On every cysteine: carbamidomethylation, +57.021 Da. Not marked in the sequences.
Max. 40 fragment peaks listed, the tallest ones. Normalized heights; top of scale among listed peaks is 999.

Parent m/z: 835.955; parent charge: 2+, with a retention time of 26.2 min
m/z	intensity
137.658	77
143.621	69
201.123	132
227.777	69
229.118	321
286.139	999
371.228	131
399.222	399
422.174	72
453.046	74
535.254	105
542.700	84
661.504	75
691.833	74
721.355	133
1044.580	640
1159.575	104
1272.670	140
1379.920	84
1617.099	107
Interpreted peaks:
- y3, 422.174
- y4, 535.254
- y6, 721.355
- y9, 1044.580
- y11, 1272.670
- b2, 229.118
- b3, 286.139
- b4, 399.222
- a2, 201.123
- a4, 371.228
Interpretation: DLGIIDPLLSVICDK, almost certain, 99%
Modifications: only the fixed ones
Formula: C74H127N17O24S
Theoretical neutral mass: 1669.8961 Da
Intensity explained: 79%
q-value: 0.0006
Taxon: Dictyostelium discoideum
Precursor neutral mass: 1669.895 Da

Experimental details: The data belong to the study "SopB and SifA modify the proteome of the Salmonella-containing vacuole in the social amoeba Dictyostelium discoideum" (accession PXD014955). Species in the dataset: Dictyostelium discoideum and Salmonella enterica subsp. enterica serovar Typhimurium str. 14028S. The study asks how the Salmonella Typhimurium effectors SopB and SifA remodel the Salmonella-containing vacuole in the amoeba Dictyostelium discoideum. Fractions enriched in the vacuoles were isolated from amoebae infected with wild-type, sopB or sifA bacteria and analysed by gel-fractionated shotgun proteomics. Recorded for this sample: fraction: gel slice 2. Protease used: trypsin. Which instrument and fragmentation? Q Exactive and HCD.